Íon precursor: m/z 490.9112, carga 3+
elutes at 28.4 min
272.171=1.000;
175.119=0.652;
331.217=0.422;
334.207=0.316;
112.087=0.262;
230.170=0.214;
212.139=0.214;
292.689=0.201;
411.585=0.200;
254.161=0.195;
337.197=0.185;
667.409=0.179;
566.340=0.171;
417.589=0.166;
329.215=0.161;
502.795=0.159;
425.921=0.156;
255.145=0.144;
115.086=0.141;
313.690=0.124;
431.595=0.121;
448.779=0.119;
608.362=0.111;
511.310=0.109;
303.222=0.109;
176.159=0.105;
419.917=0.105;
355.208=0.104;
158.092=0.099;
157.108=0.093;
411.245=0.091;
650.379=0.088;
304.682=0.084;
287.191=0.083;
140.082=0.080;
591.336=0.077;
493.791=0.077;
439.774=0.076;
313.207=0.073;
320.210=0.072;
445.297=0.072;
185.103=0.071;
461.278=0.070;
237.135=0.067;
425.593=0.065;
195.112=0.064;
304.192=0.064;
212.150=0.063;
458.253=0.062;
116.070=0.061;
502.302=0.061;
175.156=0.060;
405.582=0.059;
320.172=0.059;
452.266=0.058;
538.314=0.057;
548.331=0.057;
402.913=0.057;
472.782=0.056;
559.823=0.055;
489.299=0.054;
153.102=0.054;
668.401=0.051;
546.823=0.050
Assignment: (+229.16)-TPRT(+79.97)PRT(+79.97)PR
Probability: 0.99
PTMs: a TMT 6/10/11-plex tag on the N-terminus, phosphorylation on T4 and phosphorylation on T7; Formula: C53[13C]4H102N19[15N]O21P2; Mass error: +0.6 ppm; Matched intensity: 51%; Bond coverage: 4 of 8; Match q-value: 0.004; Stretches of unproven order: P2-R3, T4-T7
Labelled peaks: 112.087 immonium R-17 | 157.108 y1-18 | 158.092 y1-17 | 175.119 y1 | 230.170 cleaved tag | 254.161 y2-18 | 255.145 y2-17 | 272.171 y2 | 292.689 b3^2+ | 303.222 a1 | 304.682 y5-98^2+ | 331.217 b1 | 334.207 b4-98^2+ | 355.208 y3-98 | 458.253 prec-98^3+ | 511.310 y4-98 | 608.362 y5-98 | 667.409 b4-98

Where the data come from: The sample was taken from Homo sapiens. Sample conditions: strain: KKU-100; material: biliary tract cancer cells; extract: IMAC phosphopeptide enrichment. Digested with trypsin. Source instrument: Q Exactive.